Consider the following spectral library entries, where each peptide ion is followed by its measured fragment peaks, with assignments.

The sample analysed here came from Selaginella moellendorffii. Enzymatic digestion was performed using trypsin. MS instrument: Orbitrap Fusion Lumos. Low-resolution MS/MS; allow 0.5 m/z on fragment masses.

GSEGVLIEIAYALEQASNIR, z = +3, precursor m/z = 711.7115
1) 1416.8 15
2) 1203.9 16 (b12)
3) 1191.5 11
4) 1061.9 13
5) 1038.2 22
6) 1006.4 11
7) 995.1 13 (y18++)
8) 980.6 35
9) 971.0 28
10) 969.9 33 (b10)
11) 931.5 19
12) 921.7 11
13) 889.7 18
14) 885.6 13
15) 881.3 11
16) 879.4 11
17) 873.8 13
18) 867.1 17
19) 859.3 12
20) 850.0 13
21) 844.1 20
22) 842.2 12
23) 834.1 12
24) 823.2 23 (b16++)
25) 818.6 26
26) 817.7 19 (y7)
27) 792.6 11
28) 782.6 11
29) 778.8 21 (b15-H2O++)
30) 756.5 11
31) 703.8 15
32) 702.8 29
33) 702.1 23
34) 694.6 81
35) 693.5 100
36) 692.7 32
37) 691.7 20
38) 688.8 18
39) 686.0 27
40) 684.6 16
41) 676.3 30
42) 675.3 22
43) 674.2 29
44) 666.3 11
45) 661.5 12
46) 658.0 22
47) 656.5 41 (b7)
48) 651.4 14
49) 644.7 12
50) 640.5 11
51) 638.4 11 (b7-H2O)
52) 605.6 11
53) 603.0 32
54) 574.7 11
55) 560.4 26 (y5)
56) 558.0 18 (b11-H2O++)
57) 550.0 17
58) 501.4 18 (y9++)
59) 490.7 12
60) 489.5 32 (y4)
61) 483.3 11
62) 402.3 16 (y3)
63) 329.3 12
64) 288.4 18 (y2)
Estimated probability: 0.99

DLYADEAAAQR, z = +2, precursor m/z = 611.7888
1) 1048.7 5 (b10)
2) 995.7 5 (y9 iso1)
3) 994.7 18 (y9)
4) 921.7 4 (b9 iso1)
5) 920.6 11 (b9)
6) 902.8 5
7) 865.8 5
8) 850.4 9 (b8 iso1)
9) 849.5 18 (b8)
10) 832.6 8 (y8 iso1)
11) 831.6 24 (y8)
12) 784.6 9
13) 778.5 15 (b7)
14) 768.8 4
15) 761.5 7 (y7 iso1)
16) 760.5 23 (y7)
17) 754.6 5
18) 735.3 9
19) 707.6 9 (b6)
20) 690.5 4
21) 681.6 14
22) 647.3 5
23) 645.6 8 (y6)
24) 628.1 6
25) 604.1 6
26) 603.2 100 (p-H2O++)
27) 602.0 9
28) 600.8 8
29) 599.7 16
30) 598.9 18
31) 596.6 9
32) 595.5 6
33) 594.2 34
34) 593.2 31
35) 591.5 4
36) 590.6 11
37) 589.5 4
38) 587.5 9
39) 586.6 7
40) 584.9 21
41) 582.0 6
42) 580.5 18
43) 579.7 9
44) 578.7 9
45) 576.7 5
46) 571.3 4
47) 561.2 7
48) 559.2 6
49) 554.0 4
50) 551.5 6
51) 549.5 4
52) 547.3 6
53) 542.4 4
54) 524.3 4
55) 519.0 5
56) 516.5 13 (y5)
57) 498.0 35 (y9++)
58) 463.4 7 (b4)
59) 445.4 10 (b4-H2O or y4)
60) 416.4 4 (y8++)
61) 392.3 5 (b3)
62) 374.4 13 (y3 or b3-H2O)
63) 356.2 6
64) 303.3 5 (y2)
Estimated probability: 0.99